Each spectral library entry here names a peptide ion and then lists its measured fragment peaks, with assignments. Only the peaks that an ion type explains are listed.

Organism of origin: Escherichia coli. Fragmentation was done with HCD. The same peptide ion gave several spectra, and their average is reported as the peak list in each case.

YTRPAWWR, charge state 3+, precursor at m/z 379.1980
112.087 : 33 imm. R-NH3, 136.076 : 999 imm. Y, 158.092 : 43 y1-NH3, 159.092 : 146 imm. W, 175.119 : 234 y1, 258.154 : 48 TR internal, 344.173 : 22 y2-NH3, 358.187 : 38 y5++,
361.198 : 93 y2, 421.216 : 22 b3, 436.238 : 84 y6++, 486.762 : 534 y7++, 547.277 : 43 y3, 618.316 : 23 y4, 715.368 : 118 y5
Est. probability: 99%

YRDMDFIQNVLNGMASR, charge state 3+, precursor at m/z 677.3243
175.120 : 409 y1, 342.183 : 165 QNV internal, 521.250 : 283 y5, 635.296 : 763 y6, 681.263 : 455 b5, 748.380 : 999 y7, 749.371 : 364 y7 iso1, 828.336 : 759 b6,
847.458 : 171 y8, 913.433 : 217 a7, 941.416 : 522 b7, 961.493 : 301 y9, 962.484 : 180 y9 iso1, 1069.488 : 247 b8, 1183.517 : 287 b9
Est. probability: 99%

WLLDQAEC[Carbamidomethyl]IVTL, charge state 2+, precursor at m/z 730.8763
102.055 : 28 imm. E, 132.102 : 213 y1, 133.043 : 166 imm. C(cam), 159.092 : 100 imm. W, 173.128 : 105 VT-CO internal, 183.112 : 36 VT-H2O internal, 201.123 : 212 VT internal, 215.139 : 146 y2-H2O,
233.149 : 999 y2, 244.094 : 37 DQ internal, 246.127 : 86 C[Carbamidomethyl]I-CO internal, 272.176 : 294 a2, 274.122 : 75 C[Carbamidomethyl]I internal, 290.079 : 43 EC[Carbamidomethyl] internal, 300.171 : 217 b2, 314.206 : 50 y3-H2O,
315.129 : 32 DQA internal, 329.146 : 31 QAE internal, 332.219 : 37 y3, 357.178 : 37 LDQ internal, 361.117 : 55 AEC[Carbamidomethyl] internal, 373.191 : 48 C[Carbamidomethyl]IV internal, 403.163 : 32 EC[Carbamidomethyl]I internal, 413.257 : 46 b3,
428.216 : 32 LDQA internal, 444.169 : 47 DQAE internal, 528.283 : 54 b4, 656.339 : 85 b5, 710.358 : 41 b6-NH3, 727.377 : 93 b6, 728.369 : 32 b6 iso1, 838.414 : 33 b7-H2O,
839.397 : 32 b7-NH3, 856.420 : 146 b7, 988.456 : 32 a8, 999.426 : 39 b8-NH3, 1016.450 : 200 b8, 1129.537 : 81 b9
Est. probability: 99%

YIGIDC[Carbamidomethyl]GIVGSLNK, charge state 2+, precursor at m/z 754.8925
129.102 : 157 y1-H2O, 130.086 : 50 y1-NH3, 133.043 : 18 imm. C(cam), 136.076 : 871 imm. Y, 147.113 : 93 y1, 173.128 : 37 SL-CO internal, 183.113 : 24 SL-H2O internal, 185.165 : 59 IV-CO internal,
200.139 : 20 LN-CO internal, 201.123 : 52 SL internal, 213.160 : 34 IV internal, 228.134 : 39 LN internal, 229.118 : 33 ID internal, 244.129 : 54 y2-NH3, 249.160 : 999 a2, 261.155 : 132 y2,
276.064 : 30 DC[Carbamidomethyl] internal, 277.154 : 276 b2, 286.140 : 49 GID internal, 331.143 : 54 C[Carbamidomethyl]GI internal, 333.086 : 54 DC[Carbamidomethyl]G internal, 334.176 : 321 b3, 374.239 : 50 y3, 399.224 : 18 IGID internal,
461.272 : 63 y4, 500.283 : 22 y5-H2O, 518.293 : 282 y5, 617.362 : 215 y6, 730.444 : 28 y7, 787.467 : 111 y8, 947.497 : 126 y9, 1062.524 : 264 y10,
1175.606 : 36 y11, 1232.630 : 358 y12
Est. probability: 99%